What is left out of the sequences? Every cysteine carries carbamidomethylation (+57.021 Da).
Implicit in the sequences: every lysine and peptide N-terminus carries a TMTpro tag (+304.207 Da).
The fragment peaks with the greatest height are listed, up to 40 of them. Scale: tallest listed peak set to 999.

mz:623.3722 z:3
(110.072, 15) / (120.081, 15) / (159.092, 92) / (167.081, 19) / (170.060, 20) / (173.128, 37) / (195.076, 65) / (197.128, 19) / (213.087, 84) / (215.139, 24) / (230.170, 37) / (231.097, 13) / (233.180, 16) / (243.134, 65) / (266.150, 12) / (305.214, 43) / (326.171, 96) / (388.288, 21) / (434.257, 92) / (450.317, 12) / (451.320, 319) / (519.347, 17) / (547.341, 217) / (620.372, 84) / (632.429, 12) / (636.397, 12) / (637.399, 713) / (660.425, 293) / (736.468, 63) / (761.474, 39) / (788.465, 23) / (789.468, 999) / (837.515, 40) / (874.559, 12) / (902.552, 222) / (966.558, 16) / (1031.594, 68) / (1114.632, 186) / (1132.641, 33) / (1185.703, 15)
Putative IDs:
  EILEIETVWK: 99%
Modifications: only the fixed ones
Formula: C75[13C]14H144N14[15N]4O24
Error: -0.2 ppm
Cleavages seen: 9 of 9
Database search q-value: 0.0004
Source protein: Plectin isoform X1 (LOC103048428, A0A9F3QTW4)
Protein positions: 3684-3693
Order taken from the database: none
Matched peaks: 451.320 (y1) | 637.399 (y2) | 736.468 (y3) | 837.515 (y4) | 966.558 (y5) | 434.257 (b1) | 547.341 (b2) | 660.425 (b3) | 789.468 (b4) | 902.552 (b5) | 1031.594 (b6) | 1132.641 (b7) | 620.372 (y2-NH3) | 1114.632 (b7-H2O) | 519.347 (a2) | 632.429 (a3) | 761.474 (a4) | 874.559 (a5) | 213.087 (internal-ET-H2O) | 215.139 (internal-LE-CO) | 231.097 (internal-ET) | 243.134 (internal-LE) | 159.092 (imm. W) | 305.214 (cleaved tag)

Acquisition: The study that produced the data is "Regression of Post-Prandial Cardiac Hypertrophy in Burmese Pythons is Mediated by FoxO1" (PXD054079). The analysed material came from Python bivittatus. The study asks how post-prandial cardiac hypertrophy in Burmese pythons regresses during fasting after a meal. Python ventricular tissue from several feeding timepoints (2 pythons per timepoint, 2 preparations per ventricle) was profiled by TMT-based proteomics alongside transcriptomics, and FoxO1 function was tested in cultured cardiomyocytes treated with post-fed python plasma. Sample details: material: heart ventricle tissue; mixed: pooled feeding timepoints (TMT multiplex). Digested with trypsin. Mass spectrometer used: Q Exactive HF-X. Multiply charged fragments may be listed at their singly charged m/z, since the data were charge-deconvoluted.